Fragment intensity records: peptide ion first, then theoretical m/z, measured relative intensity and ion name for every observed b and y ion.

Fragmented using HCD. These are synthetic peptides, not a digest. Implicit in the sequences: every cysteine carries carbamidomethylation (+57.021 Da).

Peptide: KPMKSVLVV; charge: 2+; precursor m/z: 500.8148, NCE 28
118.086   21 <y1+>
217.155   55 <y2+>
226.155   7 <b2+>
330.239   2 <y3+>
336.199   3 <b6++>
357.195   19 <b3+>
392.741   37 <b7++>
436.767   8 <y8++>
442.275   100 <b8++>
485.290   9 <b4+>
572.323   4 <b5+>
644.434   3 <y6+>
671.391   32 <b6+>
775.475   5 <y7+>
784.475   76 <b7+>
872.527   27 <y8+>
883.543   26 <b8+>

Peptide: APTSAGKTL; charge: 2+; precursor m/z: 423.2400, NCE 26
132.102   4 <y1+>
169.097   23 <b2+>
233.150   7 <y2+>
270.145   8 <b3+>
288.671   3 <y6++>
339.195   3 <y7++>
357.177   4 <b4+>
357.693   2 <b8++>
361.245   2 <y3+>
387.721   100 <y8++>
418.266   13 <y4+>
428.214   2 <b5+>
489.303   17 <y5+>
576.335   36 <y6+>
613.330   3 <b7+>
677.383   50 <y7+>
714.378   2 <b8+>
774.436   5 <y8+>

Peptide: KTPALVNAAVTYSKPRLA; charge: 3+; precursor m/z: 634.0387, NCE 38
230.150   19 <b2+>
305.700   4 <b6++>
327.203   9 <b3+>
336.214   2 <y6++>
359.240   2 <y3+>
362.721   6 <b7++>
398.240   17 <b4+>
417.745   11 <y7++>
456.293   74 <y4+>
468.269   17 <y8++>
511.324   11 <b5+>
517.803   6 <y9++>
553.322   6 <y10++>
584.388   23 <y5+>
588.840   6 <y11++>
610.392   9 <b6+>
645.862   13 <y12++>
671.420   70 <y6+>
695.396   11 <y13++>
724.435   13 <b7+>
751.938   9 <y14++>
787.457   6 <y15++>
795.472   13 <b8+>
834.483   53 <y7+>
835.983   6 <y16++>
849.489   2 <b16++>
866.509   13 <b9+>
935.531   100 <y8+>
965.578   2 <b10+>
1034.599   49 <y9+>
1105.636   38 <y10+>
1176.674   21 <y11+>
1290.716   40 <y12+>
1389.785   17 <y13+>
1502.869   4 <y14+>

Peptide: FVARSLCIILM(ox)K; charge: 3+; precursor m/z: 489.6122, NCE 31
147.113   10 <y1+>
247.144   15 <b2+>
260.662   2 <y4++>
294.148   24 <y2+>
337.703   1 <b6++>
397.219   2 <y6++>
407.232   24 <y3+>
417.718   3 <b7++>
474.282   2 <b4+>
497.277   1 <y8++>
520.316   20 <y4+>
561.314   5 <b5+>
575.328   4 <y9++>
610.846   100 <y10++>
633.400   10 <y5+>
660.381   31 <y11++>
674.398   11 <b6+>
793.431   3 <y6+>
834.429   12 <b7+>
947.513   5 <b8+>

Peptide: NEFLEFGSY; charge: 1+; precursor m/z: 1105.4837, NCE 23
244.093   14 <b2+>
269.113   2 <y2+>
326.135   3 <y3+>
391.161   62 <b3+>
473.203   15 <y4+>
504.245   44 <b4+>
602.246   28 <y5+>
633.288   100 <b5+>
715.330   20 <y6+>
780.356   57 <b6+>
837.378   24 <b7+>
862.398   15 <y7+>
924.410   32 <b8+>
991.441   1 <y8+>